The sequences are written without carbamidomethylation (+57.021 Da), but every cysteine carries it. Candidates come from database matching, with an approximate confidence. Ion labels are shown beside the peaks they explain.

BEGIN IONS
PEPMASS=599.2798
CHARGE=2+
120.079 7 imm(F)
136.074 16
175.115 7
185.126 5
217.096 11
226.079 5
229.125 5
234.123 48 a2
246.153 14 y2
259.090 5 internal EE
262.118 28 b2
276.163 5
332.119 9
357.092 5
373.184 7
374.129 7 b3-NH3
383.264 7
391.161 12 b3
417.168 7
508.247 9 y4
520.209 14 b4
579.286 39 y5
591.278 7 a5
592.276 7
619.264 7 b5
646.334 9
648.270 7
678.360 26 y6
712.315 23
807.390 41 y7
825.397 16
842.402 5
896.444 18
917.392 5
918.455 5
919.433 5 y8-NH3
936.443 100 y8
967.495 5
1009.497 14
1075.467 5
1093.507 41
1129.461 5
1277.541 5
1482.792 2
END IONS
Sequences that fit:
1. NFEEVAFDAR, 99%
Modifications: none; Chemical formula: C53H76N14O18; Theoretical neutral mass: 1196.5462 Da; Error: -1.0 ppm; Share of listed intensity explained: 59%; Bonds covered: 6 of 9; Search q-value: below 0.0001

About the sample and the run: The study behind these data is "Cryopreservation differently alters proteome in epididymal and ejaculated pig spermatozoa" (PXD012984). Sample organism: Sus scrofa domesticus. Conditions of this sample: material: spermatozoa. The enzyme used for digestion was trypsin. Tandem mass spectra were obtained on TripleTOF 5600.